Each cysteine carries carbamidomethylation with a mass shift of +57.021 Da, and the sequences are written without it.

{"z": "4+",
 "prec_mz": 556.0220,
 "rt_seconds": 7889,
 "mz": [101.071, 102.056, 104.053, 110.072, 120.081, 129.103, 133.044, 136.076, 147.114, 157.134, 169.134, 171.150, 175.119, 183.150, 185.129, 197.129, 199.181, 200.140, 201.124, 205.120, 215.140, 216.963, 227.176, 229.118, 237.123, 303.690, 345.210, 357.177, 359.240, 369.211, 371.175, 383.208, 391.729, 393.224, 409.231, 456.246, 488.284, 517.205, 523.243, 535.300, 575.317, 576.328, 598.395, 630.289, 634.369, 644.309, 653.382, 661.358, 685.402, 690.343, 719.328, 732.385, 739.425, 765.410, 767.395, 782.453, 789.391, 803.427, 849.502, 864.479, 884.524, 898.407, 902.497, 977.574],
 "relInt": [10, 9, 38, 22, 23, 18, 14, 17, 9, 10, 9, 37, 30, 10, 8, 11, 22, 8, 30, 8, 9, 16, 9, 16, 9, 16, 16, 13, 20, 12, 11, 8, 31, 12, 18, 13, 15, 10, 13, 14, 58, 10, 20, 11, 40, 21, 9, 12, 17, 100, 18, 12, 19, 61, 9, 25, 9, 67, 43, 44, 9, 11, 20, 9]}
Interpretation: KHELMQYDLEMAAQDLASK (very likely, 90%)
Calculated mass: 2220.0555 Da
Intensity explained: 25%
Cleavages seen: 7 of 18
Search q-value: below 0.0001
Source protein: Sorting nexin-4 (SNX4, O95219)
Organism: Homo sapiens
Neutral mass: 2220.059 Da
Peak assignments:
m/z 101.071: immonium Q
m/z 102.056: immonium E
m/z 104.053: immonium M
m/z 110.072: immonium H
m/z 129.103: y1-H2O+
m/z 136.076: immonium Y
m/z 147.114: y1+
m/z 201.124: y4-NH3++
m/z 357.177: int(QDL)
m/z 523.243: b8++
m/z 644.309: b10++
m/z 661.358: y6+
m/z 719.328: y13-NH3++
m/z 732.385: y7+
m/z 767.395: b6+
m/z 803.427: y8+
Likely also present: GVLHQVMVLDSEALR/3 at m/z 556.31, with y1+ 175.119, y3+ 359.240, y4+ 488.284, b5+ 535.300, y5+ 575.317, b6+ 634.369, y6+ 690.343, b7+ 765.410, b8+ 864.479, y8+ 902.497

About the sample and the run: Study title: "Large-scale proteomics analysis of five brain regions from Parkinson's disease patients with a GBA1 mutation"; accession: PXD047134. This one is from Homo sapiens. Recorded for this sample: material: brain tissue; clinical group: idiopathic Parkinson's disease. Proteolytic enzyme: trypsin. Instrument used: Q Exactive HF. Fragmentation used: HCD.